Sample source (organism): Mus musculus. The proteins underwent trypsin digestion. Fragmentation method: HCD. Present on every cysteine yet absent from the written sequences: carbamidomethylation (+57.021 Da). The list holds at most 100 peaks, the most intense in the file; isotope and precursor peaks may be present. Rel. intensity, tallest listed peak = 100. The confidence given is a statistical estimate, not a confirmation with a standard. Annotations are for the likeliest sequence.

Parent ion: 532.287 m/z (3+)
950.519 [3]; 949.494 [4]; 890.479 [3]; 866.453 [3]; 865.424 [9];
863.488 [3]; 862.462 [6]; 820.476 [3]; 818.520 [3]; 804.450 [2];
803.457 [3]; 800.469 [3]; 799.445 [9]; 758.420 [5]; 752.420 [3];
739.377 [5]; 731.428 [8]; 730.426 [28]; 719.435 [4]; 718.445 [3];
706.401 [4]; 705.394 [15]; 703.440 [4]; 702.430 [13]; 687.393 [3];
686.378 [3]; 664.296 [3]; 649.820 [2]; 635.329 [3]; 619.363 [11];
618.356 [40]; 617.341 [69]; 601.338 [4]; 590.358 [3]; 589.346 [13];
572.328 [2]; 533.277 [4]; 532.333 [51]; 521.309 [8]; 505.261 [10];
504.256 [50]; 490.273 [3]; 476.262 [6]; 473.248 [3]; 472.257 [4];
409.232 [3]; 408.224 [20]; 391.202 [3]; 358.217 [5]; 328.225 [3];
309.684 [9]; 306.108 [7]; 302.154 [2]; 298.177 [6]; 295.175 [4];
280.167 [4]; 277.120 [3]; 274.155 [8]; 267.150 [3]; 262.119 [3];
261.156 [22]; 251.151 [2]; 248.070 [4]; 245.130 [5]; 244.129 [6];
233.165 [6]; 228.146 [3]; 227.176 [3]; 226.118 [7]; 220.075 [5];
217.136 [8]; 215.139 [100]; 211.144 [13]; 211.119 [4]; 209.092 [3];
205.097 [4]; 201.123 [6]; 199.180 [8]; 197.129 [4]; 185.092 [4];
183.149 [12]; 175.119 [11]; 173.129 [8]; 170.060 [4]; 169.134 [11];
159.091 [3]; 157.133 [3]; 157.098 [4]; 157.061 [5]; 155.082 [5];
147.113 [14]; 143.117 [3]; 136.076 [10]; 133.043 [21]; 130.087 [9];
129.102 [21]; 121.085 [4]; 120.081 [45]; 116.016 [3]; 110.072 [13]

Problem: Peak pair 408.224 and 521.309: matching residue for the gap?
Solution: A residue mass of 113.084, that of leucine or isoleucine (L/I), matches the observed gap of 113.085.

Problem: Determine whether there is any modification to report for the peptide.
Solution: No, none.

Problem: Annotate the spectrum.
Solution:
120.081 imm. F
121.085 imm. F isotope
129.102 y1-H2O
130.087 y1-NH3
133.043 imm. C(cam)
147.113 y1
157.098 int. SP-CO
183.149 int. PL-CO
185.092 int. SP
199.180 int. LL-CO
211.119 b2-NH3
211.144 int. PL
220.075 int. CS-CO
227.176 int. LL
228.146 b2
244.129 y2-NH3
248.070 int. CS
261.156 y2
262.119 int. FN
277.120 int. FE
280.167 int. SPL-H2O
298.177 int. SPL
309.684 y5++
391.202 y3-NH3
408.224 y3
409.232 y3 isotope
472.257 int. PLFN
476.262 a4
504.256 b4
505.261 b4 isotope
521.309 y4
589.346 a5
601.338 y5-NH3
617.341 b5
618.356 y5
619.363 y5 isotope
702.430 a6
705.394 y6
706.401 y6 isotope
730.426 b6
731.428 b6 isotope
865.424 y7

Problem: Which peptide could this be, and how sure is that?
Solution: {"ARFELLCSPLFNK": "very high"}

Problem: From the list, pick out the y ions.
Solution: y1, y2, y3, y4, y5, y6 and y7.

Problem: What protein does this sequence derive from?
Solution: Heat shock 70 kDa protein 14 (Hspa14, Q99M31), residues 298 to 310.

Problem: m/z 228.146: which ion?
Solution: It is b2 at m/z 228.146: the first 2 residues (AR), charge 1+.